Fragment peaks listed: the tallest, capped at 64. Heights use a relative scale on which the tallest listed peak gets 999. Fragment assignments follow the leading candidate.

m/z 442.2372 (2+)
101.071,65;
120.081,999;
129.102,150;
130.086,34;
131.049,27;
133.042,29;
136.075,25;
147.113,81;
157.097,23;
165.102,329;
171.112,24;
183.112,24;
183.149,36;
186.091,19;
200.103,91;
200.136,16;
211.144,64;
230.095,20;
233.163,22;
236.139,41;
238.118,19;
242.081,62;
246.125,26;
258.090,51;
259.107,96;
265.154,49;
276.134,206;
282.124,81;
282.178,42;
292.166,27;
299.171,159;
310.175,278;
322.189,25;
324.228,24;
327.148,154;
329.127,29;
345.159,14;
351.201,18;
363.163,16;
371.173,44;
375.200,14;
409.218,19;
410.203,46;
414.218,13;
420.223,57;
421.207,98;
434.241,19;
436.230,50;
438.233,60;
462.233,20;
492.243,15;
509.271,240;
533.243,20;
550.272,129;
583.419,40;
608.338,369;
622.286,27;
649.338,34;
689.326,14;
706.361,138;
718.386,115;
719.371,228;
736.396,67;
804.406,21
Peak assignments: 147.11: y1 | 310.18: y2 | 438.23: y3 | 509.27: y4 | 608.34: y5 | 736.40: y6 | 276.13: b2 | 375.20: b3 | 129.10: y1-H2O | 130.09: y1-NH3 | 292.17: y2-H2O | 420.22: y3-H2O | 421.21: y3-NH3 | 492.24: y4-NH3 | 719.37: y6-NH3 | 259.11: b2-NH3 | 171.11: internal-VA | 200.10: internal-AQ | 299.17: internal-QVA | 363.16: internal-AQY | 462.23: internal-VAQY | 101.07: imm. Q | 120.08: imm. F | 136.08: imm. Y
Top hit: FQVAQYK
Confidence: 99%
Chemical formula: C42H62N10O11
Calculated monoisotopic mass: 882.4600 Da
Intensity explained: 63%
Bond coverage: 6 of 6
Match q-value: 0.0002
Measured neutral mass: 882.460 Da
Order not shown by the fragments: none

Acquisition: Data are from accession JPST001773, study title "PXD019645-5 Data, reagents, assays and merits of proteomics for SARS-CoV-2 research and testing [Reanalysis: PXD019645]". The digest was prepared with trypsin. Data acquired on Orbitrap Fusion Lumos.